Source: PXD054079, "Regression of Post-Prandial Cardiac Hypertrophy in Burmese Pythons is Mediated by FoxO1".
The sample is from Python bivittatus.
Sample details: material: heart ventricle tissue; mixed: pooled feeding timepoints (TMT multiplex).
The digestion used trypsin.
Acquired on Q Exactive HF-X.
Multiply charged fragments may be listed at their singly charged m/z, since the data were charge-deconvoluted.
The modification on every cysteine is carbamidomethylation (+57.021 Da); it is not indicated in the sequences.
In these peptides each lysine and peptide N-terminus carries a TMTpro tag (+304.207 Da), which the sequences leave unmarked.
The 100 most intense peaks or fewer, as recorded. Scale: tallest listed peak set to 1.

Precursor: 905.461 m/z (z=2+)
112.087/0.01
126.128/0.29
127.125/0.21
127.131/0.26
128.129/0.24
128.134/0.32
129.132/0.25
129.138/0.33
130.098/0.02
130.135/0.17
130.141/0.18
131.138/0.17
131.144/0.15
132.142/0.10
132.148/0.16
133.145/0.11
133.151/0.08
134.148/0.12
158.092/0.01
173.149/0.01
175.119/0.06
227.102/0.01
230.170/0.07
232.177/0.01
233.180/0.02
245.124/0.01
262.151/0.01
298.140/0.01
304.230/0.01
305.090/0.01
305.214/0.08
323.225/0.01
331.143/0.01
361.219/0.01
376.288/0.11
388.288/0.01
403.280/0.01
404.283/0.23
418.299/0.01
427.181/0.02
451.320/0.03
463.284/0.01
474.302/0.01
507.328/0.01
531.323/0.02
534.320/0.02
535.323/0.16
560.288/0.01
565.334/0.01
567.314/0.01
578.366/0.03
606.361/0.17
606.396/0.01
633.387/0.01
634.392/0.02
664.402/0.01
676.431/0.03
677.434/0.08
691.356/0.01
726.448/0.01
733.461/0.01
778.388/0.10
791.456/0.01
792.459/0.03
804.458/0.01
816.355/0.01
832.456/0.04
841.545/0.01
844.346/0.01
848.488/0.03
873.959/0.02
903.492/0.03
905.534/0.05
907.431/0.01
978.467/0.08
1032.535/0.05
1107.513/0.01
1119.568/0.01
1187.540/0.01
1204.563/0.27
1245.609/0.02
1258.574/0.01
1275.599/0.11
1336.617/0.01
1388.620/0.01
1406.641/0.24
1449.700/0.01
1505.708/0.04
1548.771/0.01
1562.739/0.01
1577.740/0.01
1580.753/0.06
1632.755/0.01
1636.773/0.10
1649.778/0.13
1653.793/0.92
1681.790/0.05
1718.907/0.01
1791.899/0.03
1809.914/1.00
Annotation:
175.119 → y1
262.151 → y2
361.219 → y3
474.302 → y4
531.323 → y5
691.356 → y6
778.388 → y7
907.431 → y8
978.467 → y9
1107.513 → y10
1204.563 → y11
1275.599 → y12
1406.641 → y13
404.283 → b1
535.323 → b2
606.361 → b3
832.456 → b5
903.492 → b6
1032.535 → b7
1119.568 → b8
1336.617 → b10
1449.700 → b11
1548.771 → b12
158.092 → y1-NH3
245.124 → y2-NH3
1187.540 → y11-NH3
1258.574 → y12-NH3
1388.620 → y13-H2O
376.288 → a1
507.328 → a2
578.366 → a3
804.458 → a5
1809.914 → prec
298.140 → int(APE)
305.090 → int(SCG)
331.143 → int(CGL)
427.181 → int(PEAE)
112.087 → imm R-NH3
305.214 → cleaved tag
126.128 → reporter ion
127.125 → reporter ion
127.131 → reporter ion
128.129 → reporter ion
128.134 → reporter ion
129.132 → reporter ion
129.138 → reporter ion
130.135 → reporter ion
130.141 → reporter ion
131.138 → reporter ion
131.144 → reporter ion
132.142 → reporter ion
132.148 → reporter ion
133.145 → reporter ion
133.151 → reporter ion
134.148 → reporter ion
Candidates:
- VMAPEAESCGLVSR (0.99)
Elemental formula: C69[13C]7H129N19[15N]2O25S2
Theoretical neutral mass: 1808.9085 Da
Matched intensity: 76%
Bonds covered: 13 of 13
Protein: Delta(3,5)-Delta(2,4)-dienoyl-CoA isomerase, mitochondrial (ECH1, A0A9F5J3F1)
Position in protein: 198-211
Organism: Python bivittatus
Precursor neutral mass: 1808.907 Da
Order not fixed by the main ion series: none